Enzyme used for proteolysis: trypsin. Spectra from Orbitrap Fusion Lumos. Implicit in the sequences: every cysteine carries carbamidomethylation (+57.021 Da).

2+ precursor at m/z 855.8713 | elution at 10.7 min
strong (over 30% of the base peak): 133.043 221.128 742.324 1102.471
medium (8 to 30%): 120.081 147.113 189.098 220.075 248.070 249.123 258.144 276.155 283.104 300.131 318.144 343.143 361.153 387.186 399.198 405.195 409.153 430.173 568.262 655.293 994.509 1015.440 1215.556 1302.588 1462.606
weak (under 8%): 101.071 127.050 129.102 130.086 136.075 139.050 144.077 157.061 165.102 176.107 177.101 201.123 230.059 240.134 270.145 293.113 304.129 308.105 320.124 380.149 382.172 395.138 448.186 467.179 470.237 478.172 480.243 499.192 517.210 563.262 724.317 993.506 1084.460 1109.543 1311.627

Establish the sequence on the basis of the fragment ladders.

For precursor m/z 855.8713 and charge 2+: neutral mass 1709.728 Da.

y series from the C-terminal end, starting value H2O + H+ (19.018):
y1 147.113: +128.095 = K
y2 276.155: +129.042 = E
y3 405.195: +129.040 = E
y4 568.262: +163.067 = Y
y5 655.293: +87.031 = S
y6 742.324: +87.031 = S
y8 1015.440: +273.116 = a mass that would fit C(+57.02) + L/I, or S + W
y9 1102.471: +87.031 = S
y10 1215.556: +113.085 = L/I
y11 1302.588: +87.032 = S
y12 1462.606: +160.018 = C(+57.02)
End of the y ladder to MH+: 248.13 = a mass that would fit F + T

The b-ion series, read from the N-terminus, with a start of 1.007 (one proton):
b2 249.123: +248.116 = a mass that would fit F + T
b3 409.153: +160.030 = C(+57.02)

These singly charged ions give only part of the sequence: <gap 248.116>CSLS<gap 273.116>SSYEEK. Each L may be isoleucine.

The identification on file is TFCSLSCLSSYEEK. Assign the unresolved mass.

Gap 248.116 -> TF (248.116)
Gap 273.116 -> C(cam)L (273.115)
Its calculated mass is 1709.728 Da, and the precursor gives 1709.728.

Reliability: confident, 99%
Assigned peaks: 120.081 -> imm. F; 129.102 -> y(1)-H2O; 130.086 -> y(1)-NH3; 133.043 -> imm. C(cam); 136.075 -> imm. Y; 147.113 -> y(1); 201.123 -> internal-SL; 220.075 -> internal-CS-CO; 221.128 -> a(2); 230.059 -> internal-CS-H2O; 248.070 -> internal-CS; 249.123 -> b(2); 258.144 -> y(2)-H2O; 276.155 -> y(2); 293.113 -> internal-YE; 308.105 -> internal-FC; 343.143 -> internal-CSL-H2O; 361.153 -> internal-CSL; 387.186 -> y(3)-H2O; 395.138 -> internal-FCS; 405.195 -> y(3); 409.153 -> b(3); 448.186 -> internal-CSLS; 467.179 -> internal-SSYE; 478.172 -> b(4)-H2O; 568.262 -> y(4); 655.293 -> y(5); 724.317 -> y(6)-H2O; 742.324 -> y(6); 1015.440 -> y(8); 1084.460 -> y(9)-H2O; 1102.471 -> y(9); 1215.556 -> y(10); 1302.588 -> y(11); 1462.606 -> y(12)